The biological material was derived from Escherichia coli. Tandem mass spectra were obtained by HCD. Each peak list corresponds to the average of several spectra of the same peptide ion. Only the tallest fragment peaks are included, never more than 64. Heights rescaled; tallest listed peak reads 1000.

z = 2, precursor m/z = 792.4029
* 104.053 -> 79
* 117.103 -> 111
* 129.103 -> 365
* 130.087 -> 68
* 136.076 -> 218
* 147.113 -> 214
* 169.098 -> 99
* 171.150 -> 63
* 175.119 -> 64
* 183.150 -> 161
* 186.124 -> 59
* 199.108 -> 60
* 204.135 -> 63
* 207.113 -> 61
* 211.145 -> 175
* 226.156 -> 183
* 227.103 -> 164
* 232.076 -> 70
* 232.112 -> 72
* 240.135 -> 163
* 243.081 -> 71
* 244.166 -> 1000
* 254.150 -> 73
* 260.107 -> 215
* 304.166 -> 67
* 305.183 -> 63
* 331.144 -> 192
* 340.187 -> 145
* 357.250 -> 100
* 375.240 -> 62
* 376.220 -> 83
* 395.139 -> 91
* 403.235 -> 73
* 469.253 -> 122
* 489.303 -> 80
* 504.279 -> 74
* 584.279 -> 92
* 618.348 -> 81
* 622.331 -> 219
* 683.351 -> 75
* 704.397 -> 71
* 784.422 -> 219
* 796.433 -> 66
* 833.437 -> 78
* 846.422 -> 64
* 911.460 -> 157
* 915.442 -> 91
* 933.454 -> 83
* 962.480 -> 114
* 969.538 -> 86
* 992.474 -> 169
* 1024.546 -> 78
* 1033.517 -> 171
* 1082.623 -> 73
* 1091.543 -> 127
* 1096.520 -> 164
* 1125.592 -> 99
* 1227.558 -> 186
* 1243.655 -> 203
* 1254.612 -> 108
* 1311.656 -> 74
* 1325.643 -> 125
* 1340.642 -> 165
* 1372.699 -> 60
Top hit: KGEETSTLSYMLPK
Probability correct: 99%
Alternative assignments: none found
Theoretical neutral mass: 1582.7913 Da
Bond coverage: 7 of 13
Peak assignments:
* 104.053 -> 79 (immonium M)
* 117.103 -> 111 (?)
* 129.103 -> 365 (y1-H2O)
* 130.087 -> 68 (y1-NH3)
* 136.076 -> 218 (immonium Y)
* 147.113 -> 214 (y1)
* 169.098 -> 99 (b2-NH3)
* 171.150 -> 63 (?)
* 175.119 -> 64 (?)
* 183.150 -> 161 (?)
* 186.124 -> 59 (b2)
* 199.108 -> 60 (?)
* 204.135 -> 63 (?)
* 207.113 -> 61 (?)
* 211.145 -> 175 (?)
* 226.156 -> 183 (y2-H2O)
* 227.103 -> 164 (?)
* 232.076 -> 70 (?)
* 232.112 -> 72 (?)
* 240.135 -> 163 (?)
* 243.081 -> 71 (?)
* 244.166 -> 1000 (y2)
* 254.150 -> 73 (?)
* 260.107 -> 215 (?)
* 304.166 -> 67 (?)
* 305.183 -> 63 (?)
* 331.144 -> 192 (?)
* 340.187 -> 145 (?)
* 357.250 -> 100 (y3)
* 375.240 -> 62 (?)
* 376.220 -> 83 (?)
* 395.139 -> 91 (?)
* 403.235 -> 73 (?)
* 469.253 -> 122 (?)
* 489.303 -> 80 (?)
* 504.279 -> 74 (?)
* 584.279 -> 92 (?)
* 618.348 -> 81 (?)
* 622.331 -> 219 (?)
* 683.351 -> 75 (?)
* 704.397 -> 71 (?)
* 784.422 -> 219 (?)
* 796.433 -> 66 (?)
* 833.437 -> 78 (?)
* 846.422 -> 64 (b8)
* 911.460 -> 157 (?)
* 915.442 -> 91 (b9-H2O)
* 933.454 -> 83 (b9)
* 962.480 -> 114 (?)
* 969.538 -> 86 (?)
* 992.474 -> 169 (?)
* 1024.546 -> 78 (?)
* 1033.517 -> 171 (?)
* 1082.623 -> 73 (?)
* 1091.543 -> 127 (?)
* 1096.520 -> 164 (b10)
* 1125.592 -> 99 (?)
* 1227.558 -> 186 (b11)
* 1243.655 -> 203 (?)
* 1254.612 -> 108 (?)
* 1311.656 -> 74 (?)
* 1325.643 -> 125 (?)
* 1340.642 -> 165 (b12)
* 1372.699 -> 60 (?)